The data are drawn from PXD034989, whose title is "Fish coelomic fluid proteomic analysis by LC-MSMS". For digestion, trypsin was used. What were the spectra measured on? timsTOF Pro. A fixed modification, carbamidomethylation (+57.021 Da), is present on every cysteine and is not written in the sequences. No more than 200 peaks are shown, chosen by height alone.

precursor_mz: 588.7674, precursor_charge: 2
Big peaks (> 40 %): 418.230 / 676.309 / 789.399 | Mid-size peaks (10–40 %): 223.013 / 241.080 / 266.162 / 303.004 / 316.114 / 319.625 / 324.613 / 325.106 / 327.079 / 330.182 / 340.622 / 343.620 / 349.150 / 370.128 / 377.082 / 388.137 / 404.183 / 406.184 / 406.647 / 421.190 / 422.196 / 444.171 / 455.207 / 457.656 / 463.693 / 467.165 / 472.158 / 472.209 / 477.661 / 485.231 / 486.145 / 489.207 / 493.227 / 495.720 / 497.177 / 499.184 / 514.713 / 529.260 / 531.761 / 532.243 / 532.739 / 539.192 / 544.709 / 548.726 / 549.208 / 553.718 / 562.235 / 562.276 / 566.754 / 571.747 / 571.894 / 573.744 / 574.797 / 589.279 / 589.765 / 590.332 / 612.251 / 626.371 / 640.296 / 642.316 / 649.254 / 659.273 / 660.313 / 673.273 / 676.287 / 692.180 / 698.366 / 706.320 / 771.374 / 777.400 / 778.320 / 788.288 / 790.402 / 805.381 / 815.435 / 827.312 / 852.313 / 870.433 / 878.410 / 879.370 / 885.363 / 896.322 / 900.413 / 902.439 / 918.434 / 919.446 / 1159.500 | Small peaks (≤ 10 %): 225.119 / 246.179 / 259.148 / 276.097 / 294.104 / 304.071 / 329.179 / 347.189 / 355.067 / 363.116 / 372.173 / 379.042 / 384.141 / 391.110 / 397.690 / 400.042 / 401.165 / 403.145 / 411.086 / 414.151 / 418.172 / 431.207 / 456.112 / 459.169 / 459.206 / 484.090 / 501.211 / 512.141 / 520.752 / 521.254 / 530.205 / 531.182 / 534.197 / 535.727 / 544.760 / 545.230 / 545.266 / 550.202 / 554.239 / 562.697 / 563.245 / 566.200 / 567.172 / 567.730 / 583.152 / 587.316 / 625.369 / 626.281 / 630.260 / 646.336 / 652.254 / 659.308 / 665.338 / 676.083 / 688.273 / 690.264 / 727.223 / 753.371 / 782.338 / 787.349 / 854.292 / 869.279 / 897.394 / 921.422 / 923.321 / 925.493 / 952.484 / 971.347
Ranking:
- EEELEEAEAK | probable, 90%
Modified residues: none
Precursor mass error: +0.7 ppm
Explained intensity: 21%
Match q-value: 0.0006
Neutral mass: 1175.520 Da
Annotated peaks:
241.080 b2-H2O
329.179 y3-H2O
347.189 y3
370.128 b3-H2O
388.137 b3
401.165 EAEA internal
418.230 y4
459.169 EEAE internal
501.211 b4
529.260 y5-H2O
612.251 b5-H2O
630.260 b5
676.309 y6
771.374 y7-H2O
789.399 y7
790.402 y7 isotope
900.413 y8-H2O
918.434 y8